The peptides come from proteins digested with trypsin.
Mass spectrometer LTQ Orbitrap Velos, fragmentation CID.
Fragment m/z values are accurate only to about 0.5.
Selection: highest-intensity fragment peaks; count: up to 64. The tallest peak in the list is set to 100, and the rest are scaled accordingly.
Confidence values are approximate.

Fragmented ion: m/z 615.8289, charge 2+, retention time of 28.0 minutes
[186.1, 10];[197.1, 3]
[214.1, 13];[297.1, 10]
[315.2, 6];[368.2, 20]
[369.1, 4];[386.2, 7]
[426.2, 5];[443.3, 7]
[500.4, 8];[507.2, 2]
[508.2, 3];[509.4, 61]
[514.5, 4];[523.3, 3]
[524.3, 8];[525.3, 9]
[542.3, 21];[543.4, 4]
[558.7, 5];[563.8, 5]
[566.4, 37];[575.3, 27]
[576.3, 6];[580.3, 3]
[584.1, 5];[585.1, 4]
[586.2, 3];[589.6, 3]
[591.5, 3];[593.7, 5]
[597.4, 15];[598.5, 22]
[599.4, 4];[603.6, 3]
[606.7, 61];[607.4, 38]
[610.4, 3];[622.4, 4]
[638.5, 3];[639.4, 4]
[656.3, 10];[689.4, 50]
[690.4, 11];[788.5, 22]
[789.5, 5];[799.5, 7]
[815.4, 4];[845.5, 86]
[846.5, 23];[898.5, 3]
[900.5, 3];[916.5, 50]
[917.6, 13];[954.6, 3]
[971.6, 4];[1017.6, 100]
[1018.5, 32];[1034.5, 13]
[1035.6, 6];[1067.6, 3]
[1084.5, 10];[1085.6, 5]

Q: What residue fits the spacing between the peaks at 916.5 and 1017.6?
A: Observed difference: 101.1. Matching residue: threonine (T). Residue mass: 101.0.

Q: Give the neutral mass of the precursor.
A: 1229.643 Da [(m/z − 1.00728) × 2].

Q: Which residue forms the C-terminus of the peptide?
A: It is lysine (K).

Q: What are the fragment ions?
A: 1017.6 y10 | 845.5 y8 | 509.4 y10++ | 606.7 precursor-H2O++ | 916.5 y9 | 689.4 y6 | 1018.5 y10 isotope | 575.3 y5 | 846.5 y8 isotope | 788.5 y7 | 542.3 b6 | 368.2 b4-H2O | 917.6 y9 isotope | 214.1 b2 | 690.4 y6 isotope | 297.1 b3-H2O | 186.1 a2 | 656.3 b7 | 1084.5 b11 | 525.3 b6-NH3 | 524.3 b6-H2O | 443.3 b5 | 386.2 b4 | 576.3 y5 isotope | 315.2 b3 | 789.5 y7 isotope | 426.2 b5-NH3 | 1085.6 b11 isotope | 543.4 b6 isotope | 971.6 b10 | 639.4 b7-NH3 | 1067.6 b11-NH3 | 197.1 b2-NH3 | 898.5 y9-H2O | 638.5 b7-H2O | 900.5 b9

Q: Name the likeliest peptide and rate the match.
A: NVTAGVNPM[+15.9949]ALK
Confidence: confident

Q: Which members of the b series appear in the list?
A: b2, b3, b4, b5, b6, b7, b9, b10 and b11.

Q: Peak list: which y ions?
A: y5, y6, y7, y8, y9 and y10.